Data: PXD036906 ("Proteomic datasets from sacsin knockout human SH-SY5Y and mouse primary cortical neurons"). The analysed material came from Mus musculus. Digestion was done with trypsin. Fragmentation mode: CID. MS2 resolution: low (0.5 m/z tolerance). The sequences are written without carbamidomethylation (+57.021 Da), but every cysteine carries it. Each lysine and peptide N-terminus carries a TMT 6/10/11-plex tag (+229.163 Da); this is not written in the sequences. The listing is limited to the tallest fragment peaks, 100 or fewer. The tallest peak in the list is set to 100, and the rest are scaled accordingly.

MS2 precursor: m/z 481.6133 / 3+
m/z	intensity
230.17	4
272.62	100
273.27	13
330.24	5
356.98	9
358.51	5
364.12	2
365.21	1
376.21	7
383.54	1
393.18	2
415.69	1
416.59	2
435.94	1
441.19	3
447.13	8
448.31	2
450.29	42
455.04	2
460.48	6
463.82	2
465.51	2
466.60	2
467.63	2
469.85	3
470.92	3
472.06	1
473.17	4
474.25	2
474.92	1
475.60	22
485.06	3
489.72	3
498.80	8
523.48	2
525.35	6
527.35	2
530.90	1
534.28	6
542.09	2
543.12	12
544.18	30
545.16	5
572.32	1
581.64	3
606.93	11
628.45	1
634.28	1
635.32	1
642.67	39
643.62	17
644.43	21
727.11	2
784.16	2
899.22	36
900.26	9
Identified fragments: {"y3(2+)": 272.62, "y4(2+)": 330.24, "y5(2+)": 358.51, "b5(2+)": 364.12, "y1": 376.21, "b7-H2O(2+)": 441.19, "y2": 447.13, "y2 M+1": 448.31, "b7(2+)": 450.29, "precursor-H2O(3+)": 475.60, "b8-H2O(2+)": 489.72, "b8(2+)": 498.80, "b9(2+)": 534.28, "b3": 543.12, "y3": 544.18, "y3 M+1": 545.16, "b5": 727.11, "b7": 899.22}
Potential peptides:
1. LAEPSGDPAK | secure
Modified residues: only the fixed ones
Elemental formula: C58[13C]8H109N13[15N]2O20
Monoisotopic mass: 1441.8182 Da
Precursor error: -0.1 ppm
Share of listed intensity explained: 61%
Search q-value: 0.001
Protein's organism: Mus musculus
Cleavage: one end was not made by the enzyme